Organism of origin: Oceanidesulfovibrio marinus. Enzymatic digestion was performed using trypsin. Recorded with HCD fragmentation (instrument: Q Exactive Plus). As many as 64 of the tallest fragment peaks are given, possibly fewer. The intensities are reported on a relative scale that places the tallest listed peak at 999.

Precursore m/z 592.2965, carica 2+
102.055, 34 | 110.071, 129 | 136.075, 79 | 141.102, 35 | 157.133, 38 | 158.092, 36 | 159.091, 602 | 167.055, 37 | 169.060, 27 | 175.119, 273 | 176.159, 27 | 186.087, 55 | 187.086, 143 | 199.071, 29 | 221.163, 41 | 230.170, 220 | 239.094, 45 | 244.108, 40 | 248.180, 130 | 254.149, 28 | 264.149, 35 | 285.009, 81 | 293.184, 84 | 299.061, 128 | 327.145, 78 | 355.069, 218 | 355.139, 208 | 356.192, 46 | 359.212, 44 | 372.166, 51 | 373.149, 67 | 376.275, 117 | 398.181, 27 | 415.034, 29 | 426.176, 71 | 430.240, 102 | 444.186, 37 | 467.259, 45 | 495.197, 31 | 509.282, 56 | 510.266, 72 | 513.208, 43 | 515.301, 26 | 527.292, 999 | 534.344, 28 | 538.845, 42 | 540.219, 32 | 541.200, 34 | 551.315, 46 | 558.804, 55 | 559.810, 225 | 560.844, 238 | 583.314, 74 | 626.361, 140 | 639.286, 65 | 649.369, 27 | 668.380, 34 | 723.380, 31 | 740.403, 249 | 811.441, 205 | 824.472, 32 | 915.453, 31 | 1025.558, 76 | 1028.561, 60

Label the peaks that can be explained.
y1 +R = 175.119; y4 +PGT = 430.240; y5 +P = 527.292; y5^2 = 264.149; y6 +V = 626.361; y7 +N = 740.403; y8 +A = 811.441; b3 +EGW = 373.149; b4 +A = 444.186; y1-NH3 = 158.092; y5-H2O = 509.282; y5-NH3 = 510.266; y7-NH3 = 723.380; b2-H2O = 169.060; b3-H2O = 355.139; b4-H2O = 426.176; b5-H2O = 540.219; b5-NH3 = 541.200; b6-H2O = 639.286; a1 = 102.055; int. AN = 186.087; int. GW = 244.108; int. WAN = 372.166; imm W = 159.091

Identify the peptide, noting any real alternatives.
1) EGWANVPPGTR (prob. 99%)

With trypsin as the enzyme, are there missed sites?
None were missed.

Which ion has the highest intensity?
The peak at m/z 527.292 is y5: the last 5 residues (PPGTR), charge 1+.